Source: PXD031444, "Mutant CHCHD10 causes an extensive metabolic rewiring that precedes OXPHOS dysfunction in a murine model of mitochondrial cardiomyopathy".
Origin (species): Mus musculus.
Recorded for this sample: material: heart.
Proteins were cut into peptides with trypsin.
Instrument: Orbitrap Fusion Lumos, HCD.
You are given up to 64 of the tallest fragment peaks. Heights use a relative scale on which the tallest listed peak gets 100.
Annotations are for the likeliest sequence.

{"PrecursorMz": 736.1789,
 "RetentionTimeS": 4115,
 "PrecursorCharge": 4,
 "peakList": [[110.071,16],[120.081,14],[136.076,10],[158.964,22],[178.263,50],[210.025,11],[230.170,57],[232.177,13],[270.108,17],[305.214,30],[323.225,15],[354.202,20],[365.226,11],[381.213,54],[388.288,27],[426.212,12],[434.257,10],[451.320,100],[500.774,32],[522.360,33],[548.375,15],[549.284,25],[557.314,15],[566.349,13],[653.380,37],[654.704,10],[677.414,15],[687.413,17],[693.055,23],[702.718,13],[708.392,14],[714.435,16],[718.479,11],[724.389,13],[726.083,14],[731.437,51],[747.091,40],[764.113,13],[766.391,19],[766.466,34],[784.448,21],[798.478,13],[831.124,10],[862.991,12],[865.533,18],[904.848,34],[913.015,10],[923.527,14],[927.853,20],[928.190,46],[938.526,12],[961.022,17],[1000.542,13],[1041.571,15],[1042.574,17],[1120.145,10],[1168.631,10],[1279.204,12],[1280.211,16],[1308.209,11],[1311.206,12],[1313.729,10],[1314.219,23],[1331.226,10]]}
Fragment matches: y1 (451.320), y3 (653.380), y4 (766.466), whole tag (305.214), b2 (549.284), b9+++ (693.055), b7++ (766.391), y5 (865.533), b10+++ (726.083), y12+++ (798.478), y2 (566.349), Imm-Y (136.076), b1 (434.257), b13+++ (831.124)
Ranking:
1. [+304.2071]-EDK[+304.2071]YEEEIK[+304.2071]VLSDK[+304.2071] (99%)
Modifications: a TMTpro tag on the N-terminus, a TMTpro tag on K3, a TMTpro tag on K9 and a TMTpro tag on K14
Chemical formula: C107[13C]28H221N21[15N]8O41
Backbone bonds with an ion: 8 of 13
Protein: Tropomyosin alpha-1 chain (Tpm1, P58771)
Residues: 218-231
Organism: Mus musculus